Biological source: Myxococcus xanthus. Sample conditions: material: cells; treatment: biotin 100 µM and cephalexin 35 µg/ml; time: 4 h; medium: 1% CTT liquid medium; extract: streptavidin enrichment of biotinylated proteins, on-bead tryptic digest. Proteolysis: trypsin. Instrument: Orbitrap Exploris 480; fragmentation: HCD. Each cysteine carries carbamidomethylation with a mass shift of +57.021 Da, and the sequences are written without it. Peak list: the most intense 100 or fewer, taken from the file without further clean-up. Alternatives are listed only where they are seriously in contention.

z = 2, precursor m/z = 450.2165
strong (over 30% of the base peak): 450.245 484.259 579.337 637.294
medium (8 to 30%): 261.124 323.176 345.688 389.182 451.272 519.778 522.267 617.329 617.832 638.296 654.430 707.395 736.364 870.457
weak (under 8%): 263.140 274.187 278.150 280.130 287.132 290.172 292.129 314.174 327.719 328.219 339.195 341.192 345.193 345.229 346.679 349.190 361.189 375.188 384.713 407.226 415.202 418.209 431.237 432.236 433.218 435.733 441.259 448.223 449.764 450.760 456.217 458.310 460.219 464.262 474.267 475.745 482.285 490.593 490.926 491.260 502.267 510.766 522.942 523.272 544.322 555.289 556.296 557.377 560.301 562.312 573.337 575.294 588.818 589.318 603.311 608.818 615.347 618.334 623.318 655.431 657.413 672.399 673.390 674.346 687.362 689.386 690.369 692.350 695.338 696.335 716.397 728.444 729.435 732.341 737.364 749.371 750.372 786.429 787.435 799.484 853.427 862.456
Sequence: YVDAFER - very likely, 90%
Modifications: none | Molecular formula: C41H58N10O13 | Precursor mass error: -0.0 ppm | Share of listed intensity explained: 13% | Bonds covered: 3 of 6 | Neutral mass: 898.418 Da | Order not shown by the fragments: A4-R7
Ion assignments: 522.27 [y4], 637.29 [y5], 736.36 [y6], 263.14 [b2], 287.13 [y2-NH3], 433.22 [y3-H2O], 523.27 [y4 13C], 638.30 [y5 13C], 737.36 [y6 13C]
Probable co-eluting peptide: TKPHVNVGTIGHVDHGK, 4+, precursor 449.74. Ions: 341.19 [y3], 464.26 [b4], 555.29 [y5], 692.35 [y6], 749.37 [y7], 862.46 [y8]